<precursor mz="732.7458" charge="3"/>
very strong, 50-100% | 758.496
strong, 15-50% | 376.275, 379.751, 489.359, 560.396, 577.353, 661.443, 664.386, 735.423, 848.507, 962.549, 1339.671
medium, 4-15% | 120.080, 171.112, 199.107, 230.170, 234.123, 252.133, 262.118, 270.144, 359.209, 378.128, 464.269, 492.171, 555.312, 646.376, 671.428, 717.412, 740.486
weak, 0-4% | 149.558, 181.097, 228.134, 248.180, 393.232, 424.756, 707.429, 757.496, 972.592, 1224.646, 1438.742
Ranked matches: {"(+229.16)-YAISALNFDDVPTAIK(+229.16)": "99%"}
Mods: a TMT 6/10/11-plex tag on the N-terminus and a TMT 6/10/11-plex tag on K16
Calculated mass: 2195.2244 Da
Bonds covered: 14 of 15
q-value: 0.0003
Protein match: Uncharacterized protein (CTHT_0055590, G0SC19)
Residues: 372-387
Observed mass: 2195.216 Da
Residues the ladder does not order: F8-D9
Fragment assignments: {"y5": 758.496, "b5": 735.423, "b6": 848.507, "y1": 376.275, "y3": 560.396, "b7": 962.549, "y2": 489.359, "y4": 661.443, "b10": 1339.671, "b4": 664.386, "b3": 577.353, "y5 2+": 379.751, "imm. F": 120.080, "tag ion": 230.170, "int. FDD": 378.128, "b5-H2O": 717.412, "b2": 464.269, "b4-H2O": 646.376, "int. PT-CO": 171.112, "int. PT": 199.107, "int. NFDD": 492.171, "int. NF": 262.118, "y5-H2O": 740.486, "int. NF-CO": 234.123, "int. PTA": 270.144, "int. PTA-H2O": 252.133, "int. LN": 228.134, "int. PT-H2O": 181.097, "b11": 1438.742, "b1": 393.232, "y7": 972.592, "a5": 707.429, "b9": 1224.646}

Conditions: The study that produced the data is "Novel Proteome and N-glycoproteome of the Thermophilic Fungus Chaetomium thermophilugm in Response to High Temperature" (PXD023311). Origin (species): Thermochaetoides thermophila. The sample: strain: CGMCC 3.17990; material: mycelium; medium: CCM medium; time: 3 days growth; temperature: 30, 50 and 55 °C mixed in one TMT set; fraction: 11. Cleaved with trypsin. The measurements used Q Exactive Plus as the mass spectrometer and HCD for fragmentation.